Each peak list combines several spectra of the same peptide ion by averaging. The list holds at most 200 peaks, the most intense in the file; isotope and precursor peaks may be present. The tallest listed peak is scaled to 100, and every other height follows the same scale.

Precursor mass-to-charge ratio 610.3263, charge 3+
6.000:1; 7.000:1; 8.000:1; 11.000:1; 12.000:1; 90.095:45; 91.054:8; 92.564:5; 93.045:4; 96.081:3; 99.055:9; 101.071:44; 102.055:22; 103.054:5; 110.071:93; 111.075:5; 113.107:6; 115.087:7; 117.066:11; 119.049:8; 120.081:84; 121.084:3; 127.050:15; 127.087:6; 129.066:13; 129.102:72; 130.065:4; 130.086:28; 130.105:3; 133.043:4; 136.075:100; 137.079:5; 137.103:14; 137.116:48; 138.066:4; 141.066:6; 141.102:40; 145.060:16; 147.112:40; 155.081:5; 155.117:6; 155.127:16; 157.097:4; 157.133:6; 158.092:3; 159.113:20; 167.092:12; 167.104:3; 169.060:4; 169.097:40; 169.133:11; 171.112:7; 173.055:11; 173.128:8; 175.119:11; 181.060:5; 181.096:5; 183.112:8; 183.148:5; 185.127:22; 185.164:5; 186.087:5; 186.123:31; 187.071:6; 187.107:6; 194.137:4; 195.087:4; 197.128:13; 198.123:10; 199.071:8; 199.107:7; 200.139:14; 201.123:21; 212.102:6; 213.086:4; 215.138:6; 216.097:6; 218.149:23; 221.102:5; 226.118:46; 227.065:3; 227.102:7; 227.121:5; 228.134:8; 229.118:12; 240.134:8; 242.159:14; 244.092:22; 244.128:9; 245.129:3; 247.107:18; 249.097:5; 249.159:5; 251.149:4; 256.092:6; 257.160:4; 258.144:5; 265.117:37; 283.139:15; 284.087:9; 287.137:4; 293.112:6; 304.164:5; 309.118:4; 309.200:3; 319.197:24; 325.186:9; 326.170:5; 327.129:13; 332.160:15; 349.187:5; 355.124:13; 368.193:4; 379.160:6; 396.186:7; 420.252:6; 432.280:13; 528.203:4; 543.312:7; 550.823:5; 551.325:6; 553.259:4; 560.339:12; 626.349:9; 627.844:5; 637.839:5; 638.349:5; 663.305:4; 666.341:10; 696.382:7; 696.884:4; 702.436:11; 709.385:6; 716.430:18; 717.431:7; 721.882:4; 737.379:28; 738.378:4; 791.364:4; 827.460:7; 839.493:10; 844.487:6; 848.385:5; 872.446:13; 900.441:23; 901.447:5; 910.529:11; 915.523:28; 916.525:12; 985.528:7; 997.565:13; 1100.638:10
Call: GSVENGAYK(+8)AQGVQLTAK (near certain, 99%)
Elemental formula: C72[13C]6H129N21[15N]2O27
Monoisotopic mass: 1827.9570 Da
Bond coverage: 10 of 17
Protein match: Outer membrane protein A (ompA, P0A910)
Position in protein: 86-103
Ion assignments:
101.071  immonium Q
102.055  immonium E
117.066  a2+
127.050  b2-H2O+
129.102  y1-H2O+
130.086  y1-NH3+
130.105  y1-H2O+ 13C
136.075  immonium Y
137.079  immonium Y 13C
145.060  b2+
147.112  y1+
200.139  y2-H2O+
201.123  y2-NH3+
218.149  y2+
226.118  b3-H2O+
227.121  b3-H2O+ 13C
244.128  b3+
245.129  b3+ 13C
319.197  y3+
432.280  y4+
543.312  y5-NH3+
560.339  y5+
716.430  y7+
717.431  y7+ 13C
827.460  y8-NH3+
844.487  y8+
915.523  y9+
916.525  y9+ 13C

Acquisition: The sample comes from Escherichia coli. Fragmentation was done with HCD.